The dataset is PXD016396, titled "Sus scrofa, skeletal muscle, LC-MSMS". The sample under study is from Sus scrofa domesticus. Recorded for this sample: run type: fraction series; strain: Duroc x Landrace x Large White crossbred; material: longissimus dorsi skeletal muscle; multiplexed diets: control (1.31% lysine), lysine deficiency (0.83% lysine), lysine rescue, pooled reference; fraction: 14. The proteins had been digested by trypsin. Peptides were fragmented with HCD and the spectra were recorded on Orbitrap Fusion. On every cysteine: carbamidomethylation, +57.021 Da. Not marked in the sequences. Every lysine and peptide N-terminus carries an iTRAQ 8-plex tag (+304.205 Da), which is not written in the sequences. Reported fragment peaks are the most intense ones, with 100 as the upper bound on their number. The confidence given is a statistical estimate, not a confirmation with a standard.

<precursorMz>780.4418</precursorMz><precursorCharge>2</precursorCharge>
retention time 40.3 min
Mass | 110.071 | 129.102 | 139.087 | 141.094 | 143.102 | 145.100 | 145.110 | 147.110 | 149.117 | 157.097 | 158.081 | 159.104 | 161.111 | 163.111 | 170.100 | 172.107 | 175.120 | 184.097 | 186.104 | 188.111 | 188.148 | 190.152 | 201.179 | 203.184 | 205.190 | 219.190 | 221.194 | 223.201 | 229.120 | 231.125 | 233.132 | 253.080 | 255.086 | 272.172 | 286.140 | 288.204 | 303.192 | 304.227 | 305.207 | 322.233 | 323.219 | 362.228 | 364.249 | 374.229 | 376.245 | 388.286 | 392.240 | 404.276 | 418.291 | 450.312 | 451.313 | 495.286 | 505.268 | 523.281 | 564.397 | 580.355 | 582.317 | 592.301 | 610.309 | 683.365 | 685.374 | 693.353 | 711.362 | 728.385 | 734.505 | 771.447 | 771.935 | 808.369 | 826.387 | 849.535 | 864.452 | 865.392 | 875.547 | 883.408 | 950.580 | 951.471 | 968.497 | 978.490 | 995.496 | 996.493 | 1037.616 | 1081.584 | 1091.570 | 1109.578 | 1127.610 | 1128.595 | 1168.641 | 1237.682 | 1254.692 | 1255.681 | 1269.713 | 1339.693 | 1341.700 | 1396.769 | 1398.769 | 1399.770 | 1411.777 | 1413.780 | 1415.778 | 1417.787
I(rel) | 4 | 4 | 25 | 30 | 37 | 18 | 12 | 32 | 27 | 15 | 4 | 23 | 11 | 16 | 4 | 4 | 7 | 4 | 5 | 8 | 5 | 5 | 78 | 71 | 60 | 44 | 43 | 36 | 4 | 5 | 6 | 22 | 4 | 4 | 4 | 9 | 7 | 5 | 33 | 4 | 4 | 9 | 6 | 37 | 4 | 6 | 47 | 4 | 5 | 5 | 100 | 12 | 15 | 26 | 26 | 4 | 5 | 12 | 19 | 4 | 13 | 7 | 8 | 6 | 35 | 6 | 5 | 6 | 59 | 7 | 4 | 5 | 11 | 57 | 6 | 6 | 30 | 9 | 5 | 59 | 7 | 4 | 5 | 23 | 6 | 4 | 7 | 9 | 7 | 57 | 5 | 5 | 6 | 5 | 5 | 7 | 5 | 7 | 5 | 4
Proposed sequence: SMSTDGLIK (0.99)
Modified residues: only the fixed ones
Molecular formula: C53[13C]14H118N16[15N]2O21S
Error: -10.2 ppm
Backbone bonds with an ion: 8 of 8
Precursor neutral mass: 1558.869 Da
Stretches of unproven order: none
Peak annotations:
286.14,internal DGL
364.25,a1
392.24,b1
451.31,y1
495.29,a2
505.27,b2-H2O
523.28,b2
564.40,y2
582.32,a3
592.30,b3-H2O
610.31,b3
683.37,a4
693.35,b4-H2O
711.36,b4
734.51,y4
771.45,precursor-H2O++
771.94,precursor-NH3++
808.37,b5-H2O
826.39,b5
849.54,y5
865.39,b6-H2O
883.41,b6
950.58,y6
968.50,a7
978.49,b7-H2O
996.49,b7
1037.62,y7
1081.58,a8
1091.57,b8-H2O
1109.58,b8
1168.64,y8